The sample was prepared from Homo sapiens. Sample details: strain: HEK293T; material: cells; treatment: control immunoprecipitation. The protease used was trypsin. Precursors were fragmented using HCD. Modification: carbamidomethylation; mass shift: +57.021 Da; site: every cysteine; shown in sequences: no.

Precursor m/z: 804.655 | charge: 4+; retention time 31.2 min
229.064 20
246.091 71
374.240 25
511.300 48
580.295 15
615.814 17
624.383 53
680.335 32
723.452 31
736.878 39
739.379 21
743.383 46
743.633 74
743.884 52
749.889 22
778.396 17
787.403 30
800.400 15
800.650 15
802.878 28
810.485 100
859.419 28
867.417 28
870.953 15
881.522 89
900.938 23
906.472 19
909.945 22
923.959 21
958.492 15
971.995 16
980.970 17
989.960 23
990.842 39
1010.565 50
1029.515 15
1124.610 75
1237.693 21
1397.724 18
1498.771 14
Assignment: MNPPKFSKVEDMAELTCLNEASVLHNLK (prob. 99%)
PTMs: only the fixed ones
Elemental formula: C139H227N37O44S3
Monoisotopic mass: 3214.5825 Da
Share of listed intensity explained: 82%
Backbone bonds with an ion: 18 of 27
Measured neutral mass: 3214.591 Da
Order not fixed by the main ion series: M1-N2, P4-E10, N26-K28
Peak annotations:
374.240: y3 +NLK
511.300: y4 +H
624.383: y5 +L
723.452: y6 +V
810.485: y7 +S
881.522: y8 +A
1010.565: y9 +E
1124.610: y10 +N
1237.693: y11 +L
1397.724: y12 +C
1498.771: y13 +T
749.889: y13(2+)
870.953: y15(2+) +EL
906.472: y16(2+) +A
971.995: y17(2+) +M
1029.515: y18(2+) +D
958.492: y25(3+)
990.842: y26(3+) +P
743.383: y26(4+)
246.091: b2 +MN
802.878: b14(2+)
859.419: b15(2+) +L
909.945: b16(2+) +T
989.960: b17(2+) +C
229.064: b2-17
900.938: b16-18(2+)
800.400: prec-17(4+)
743.633: y26(4+) isotope
743.884: y26(4+) 2nd isotope
800.650: prec-17(4+) isotope